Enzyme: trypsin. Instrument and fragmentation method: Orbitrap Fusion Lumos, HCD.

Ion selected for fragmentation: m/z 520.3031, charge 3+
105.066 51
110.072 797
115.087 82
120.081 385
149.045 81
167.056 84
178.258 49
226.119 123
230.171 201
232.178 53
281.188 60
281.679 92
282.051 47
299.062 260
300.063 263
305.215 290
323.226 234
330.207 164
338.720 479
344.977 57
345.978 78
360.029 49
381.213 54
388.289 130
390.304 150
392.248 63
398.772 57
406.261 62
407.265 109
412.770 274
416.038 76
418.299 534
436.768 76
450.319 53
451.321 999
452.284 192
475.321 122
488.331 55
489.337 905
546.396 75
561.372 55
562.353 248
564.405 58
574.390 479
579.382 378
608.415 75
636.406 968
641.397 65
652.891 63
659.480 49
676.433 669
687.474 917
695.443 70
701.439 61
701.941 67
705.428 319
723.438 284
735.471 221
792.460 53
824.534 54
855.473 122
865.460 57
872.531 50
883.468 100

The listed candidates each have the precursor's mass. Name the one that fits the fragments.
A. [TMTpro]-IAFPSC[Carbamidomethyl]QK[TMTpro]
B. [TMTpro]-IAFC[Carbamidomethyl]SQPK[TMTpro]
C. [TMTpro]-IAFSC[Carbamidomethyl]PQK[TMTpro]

Option: C; peptide: [TMTpro]-IAFSC[Carbamidomethyl]PQK[TMTpro]. The b and y ion matches total 5 for A, 7 for B and 9 for C.

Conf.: 0.99
Peak labels: 120.08: immonium F, 226.12: internal PQ, 281.68: y2-NH3²⁺, 305.22: tag ion, 330.21: y3-NH3²⁺, 338.72: y3²⁺, 390.30: a1, 418.30: b1, 451.32: y1, 489.34: b2, 561.37: y2-H2O, 562.35: y2-NH3, 579.38: y2, 608.42: a3, 636.41: b3, 676.43: y3, 695.44: a4, 705.43: b4-H2O, 723.44: b4, 855.47: a5, 865.46: b5-H2O, 883.47: b5
Likely also present: [TMTpro]-LGVLHVGQK[TMTpro], 3+, precursor 520.34. Ions: 475.32: b2, 574.39: b3, 687.47: b4, 735.47: y4, 824.53: b5, 872.53: y5